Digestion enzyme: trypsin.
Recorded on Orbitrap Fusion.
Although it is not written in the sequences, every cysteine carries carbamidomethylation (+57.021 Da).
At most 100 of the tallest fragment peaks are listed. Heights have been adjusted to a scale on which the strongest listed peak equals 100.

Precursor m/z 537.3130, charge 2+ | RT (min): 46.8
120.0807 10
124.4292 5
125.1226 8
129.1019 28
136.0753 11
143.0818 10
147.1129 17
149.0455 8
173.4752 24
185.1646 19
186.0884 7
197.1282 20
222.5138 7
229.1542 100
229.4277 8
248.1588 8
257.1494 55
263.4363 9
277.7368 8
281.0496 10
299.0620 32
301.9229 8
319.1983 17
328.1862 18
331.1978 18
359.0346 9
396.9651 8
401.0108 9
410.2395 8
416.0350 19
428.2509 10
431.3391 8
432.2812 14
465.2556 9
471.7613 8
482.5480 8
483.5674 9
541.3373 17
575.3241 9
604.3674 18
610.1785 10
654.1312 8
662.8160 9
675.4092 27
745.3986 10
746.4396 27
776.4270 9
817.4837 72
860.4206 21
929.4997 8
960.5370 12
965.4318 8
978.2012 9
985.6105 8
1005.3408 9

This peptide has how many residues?
It has 11 residues.

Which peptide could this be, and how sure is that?
LE(+14.02)AAATALATK (0.90)

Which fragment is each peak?
y1 147.1129, y2 248.1588, y3 319.1983, y4 432.2812, y6 604.3674, y7 675.4092, y8 746.4396, y9 817.4837, y10 960.5370, b2 257.1494, b3 328.1862, y1-18 129.1019, y10-18(2+) 471.7613, a2 229.1542, internal AA 143.0818

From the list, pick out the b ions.
b2 and b3.

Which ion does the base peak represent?
m/z 229.1542 = a2; the first 2 residues (LE), charge 1+, minus CO.

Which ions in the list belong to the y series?
y1, y2, y3, y4, y6, y7, y8, y9 and y10.

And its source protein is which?
Large ribosomal subunit protein uL4 (Rpl4, Q9D8E6), residues 354 to 364.